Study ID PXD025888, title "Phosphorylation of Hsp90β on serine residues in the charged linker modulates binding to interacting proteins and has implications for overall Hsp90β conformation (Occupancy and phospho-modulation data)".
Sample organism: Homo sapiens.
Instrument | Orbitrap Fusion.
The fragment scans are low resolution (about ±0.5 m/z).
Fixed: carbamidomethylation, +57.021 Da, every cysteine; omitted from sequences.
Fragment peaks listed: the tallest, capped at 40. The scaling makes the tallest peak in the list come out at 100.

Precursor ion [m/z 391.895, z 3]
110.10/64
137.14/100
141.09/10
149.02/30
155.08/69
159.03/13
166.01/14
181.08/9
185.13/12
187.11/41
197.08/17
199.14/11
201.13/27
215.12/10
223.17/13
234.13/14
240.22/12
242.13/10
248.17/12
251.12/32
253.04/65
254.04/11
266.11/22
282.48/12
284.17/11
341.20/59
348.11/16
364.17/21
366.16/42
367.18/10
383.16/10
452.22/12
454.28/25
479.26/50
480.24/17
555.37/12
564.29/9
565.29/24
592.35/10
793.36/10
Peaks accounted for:
- 155.08: y1 +K[Label:13C(6)15N(2)]
- 284.17: y2 +E
- 341.20: y3 +G
- 454.28: y4 +I
- 364.17: b3 +LLH
- 479.26: b4 +D
- 240.22: b4++
- 592.35: b5 +L
- 137.14: y1-H2O
- 266.11: y2-H2O
- 565.29: y5-NH3
- 199.14: a2
- 110.10: immonium H
- 480.24: b4 isotope
Candidates, best first:
  LLHDLQIGEK[Label:13C(6)15N(2)] (prob. 0.95)
Share of listed intensity explained: 51%; Protein's organism: Homo sapiens; Order not shown by the fragments: L1-H3